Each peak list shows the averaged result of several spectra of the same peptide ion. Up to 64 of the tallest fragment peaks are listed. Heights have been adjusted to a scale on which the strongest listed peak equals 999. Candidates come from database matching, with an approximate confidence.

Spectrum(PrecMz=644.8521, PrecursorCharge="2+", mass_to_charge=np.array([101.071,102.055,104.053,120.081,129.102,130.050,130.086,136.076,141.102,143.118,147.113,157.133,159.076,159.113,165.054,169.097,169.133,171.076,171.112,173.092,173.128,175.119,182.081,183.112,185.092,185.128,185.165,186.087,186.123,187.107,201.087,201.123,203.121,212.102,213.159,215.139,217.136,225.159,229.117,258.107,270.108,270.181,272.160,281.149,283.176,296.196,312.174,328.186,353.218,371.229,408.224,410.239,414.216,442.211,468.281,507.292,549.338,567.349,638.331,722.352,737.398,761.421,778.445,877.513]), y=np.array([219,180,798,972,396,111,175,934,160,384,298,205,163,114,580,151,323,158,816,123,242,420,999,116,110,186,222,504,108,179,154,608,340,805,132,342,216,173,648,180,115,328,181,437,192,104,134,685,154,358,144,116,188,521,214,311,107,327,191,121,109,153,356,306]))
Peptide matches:
* VAVTPVPNVMVY: 0.99
Modifications: none
Calculated mass: 1287.6897 Da
Matched intensity: 42%
Backbone bonds with an ion: 9 of 11
Taxon: Escherichia coli
Peak annotations: 182.08 y_1; 281.15 y_2; 722.35 y_6; 171.11 b_2; 270.18 b_3; 371.23 b_4; 468.28 b_5; 567.35 b_6; 778.45 b_8; 877.51 b_9; 353.22 b_4-H2O; 549.34 b_6-H2O; 761.42 b_8-NH3; 143.12 a_2; 272.16 internal AVT; 408.22 internal PVPN; 410.24 internal VPNV; 442.21 internal PNVM; 507.29 internal PVPNV; 638.33 internal PVPNVM; 104.05 imm. M; 136.08 imm. Y

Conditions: Sample source (organism): Escherichia coli. Fragmentation mode: HCD.